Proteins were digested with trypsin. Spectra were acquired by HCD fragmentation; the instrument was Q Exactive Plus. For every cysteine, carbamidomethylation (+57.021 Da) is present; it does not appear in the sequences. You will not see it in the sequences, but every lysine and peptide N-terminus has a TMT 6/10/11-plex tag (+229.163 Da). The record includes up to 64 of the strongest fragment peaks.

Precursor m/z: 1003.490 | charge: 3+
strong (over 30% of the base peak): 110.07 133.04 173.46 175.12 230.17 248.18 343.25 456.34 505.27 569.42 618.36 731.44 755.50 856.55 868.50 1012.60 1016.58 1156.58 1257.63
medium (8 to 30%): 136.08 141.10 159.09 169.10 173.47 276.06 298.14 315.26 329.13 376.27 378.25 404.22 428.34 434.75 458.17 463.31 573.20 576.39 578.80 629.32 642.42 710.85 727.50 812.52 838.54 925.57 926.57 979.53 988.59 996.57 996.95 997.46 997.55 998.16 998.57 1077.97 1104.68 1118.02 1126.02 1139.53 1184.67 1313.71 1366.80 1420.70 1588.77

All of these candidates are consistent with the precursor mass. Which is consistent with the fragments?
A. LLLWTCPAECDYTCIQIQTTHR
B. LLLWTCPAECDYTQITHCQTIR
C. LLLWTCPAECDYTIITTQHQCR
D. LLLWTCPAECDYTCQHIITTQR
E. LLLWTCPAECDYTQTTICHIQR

Answer: D
Number of matched b and y ions: 18 for A, 17 for B, 17 for C, 23 for D and 17 for E.

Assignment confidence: 99%
Peak labels: {"569.42": "b3", "618.36": "y5", "1016.58": "b6", "505.27": "y4", "755.50": "b4", "731.44": "y6", "456.34": "b2", "868.50": "y7", "856.55": "b5", "230.17": "tag ion", "343.25": "b1", "1156.58": "y9", "1257.63": "y10", "133.04": "immonium C(cam)", "110.07": "immonium H", "175.12": "y1", "573.20": "internal PAECD", "404.22": "y3", "298.14": "internal PAE", "838.54": "b5-H2O", "998.57": "b6-H2O", "988.59": "a6", "1313.71": "b9", "1184.67": "b8", "315.26": "a1", "159.09": "immonium W", "136.08": "immonium Y", "169.10": "internal PA", "1420.70": "y11", "434.75": "y7²⁺", "329.13": "internal CPA", "458.17": "internal CPAE", "629.32": "y10²⁺", "996.95": "y16²⁺", "1588.77": "b11", "141.10": "internal PA-CO", "710.85": "y11²⁺", "276.06": "internal CD", "428.34": "a2", "979.53": "y8-NH3", "578.80": "y9²⁺"}